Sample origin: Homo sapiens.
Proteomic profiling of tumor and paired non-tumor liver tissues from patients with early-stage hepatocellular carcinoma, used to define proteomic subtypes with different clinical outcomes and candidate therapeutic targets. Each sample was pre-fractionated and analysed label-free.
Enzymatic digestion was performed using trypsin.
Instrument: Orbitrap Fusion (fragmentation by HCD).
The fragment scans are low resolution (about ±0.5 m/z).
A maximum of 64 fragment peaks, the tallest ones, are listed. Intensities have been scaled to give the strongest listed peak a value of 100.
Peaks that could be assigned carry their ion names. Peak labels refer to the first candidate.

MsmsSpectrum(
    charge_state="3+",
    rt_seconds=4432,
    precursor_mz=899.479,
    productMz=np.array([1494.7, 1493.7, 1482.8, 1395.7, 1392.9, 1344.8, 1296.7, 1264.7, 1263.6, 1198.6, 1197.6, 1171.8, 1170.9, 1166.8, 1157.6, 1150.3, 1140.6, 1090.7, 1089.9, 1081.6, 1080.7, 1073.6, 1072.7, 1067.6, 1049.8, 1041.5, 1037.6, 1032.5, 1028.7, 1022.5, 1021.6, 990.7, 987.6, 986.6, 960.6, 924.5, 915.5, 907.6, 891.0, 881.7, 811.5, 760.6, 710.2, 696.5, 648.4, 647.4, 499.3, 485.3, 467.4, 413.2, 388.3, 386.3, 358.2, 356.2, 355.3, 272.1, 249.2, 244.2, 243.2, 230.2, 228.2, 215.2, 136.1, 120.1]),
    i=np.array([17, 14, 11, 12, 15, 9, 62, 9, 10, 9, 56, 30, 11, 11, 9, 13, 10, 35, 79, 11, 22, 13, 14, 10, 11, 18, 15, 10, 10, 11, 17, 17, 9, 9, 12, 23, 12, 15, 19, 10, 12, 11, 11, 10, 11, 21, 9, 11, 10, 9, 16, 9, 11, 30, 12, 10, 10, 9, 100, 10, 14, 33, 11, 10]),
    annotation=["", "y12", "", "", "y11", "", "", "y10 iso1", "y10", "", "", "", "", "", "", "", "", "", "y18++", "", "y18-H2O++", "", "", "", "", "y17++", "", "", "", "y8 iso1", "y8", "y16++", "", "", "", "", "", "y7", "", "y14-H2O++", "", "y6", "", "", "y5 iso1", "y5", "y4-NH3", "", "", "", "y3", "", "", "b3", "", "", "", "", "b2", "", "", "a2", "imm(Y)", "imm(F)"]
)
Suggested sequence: IEIYPTSLTK[+57.0215]TELENFIMQQIK (50%); alternatively none of these (50%)
Measured neutral mass: 2695.415 Da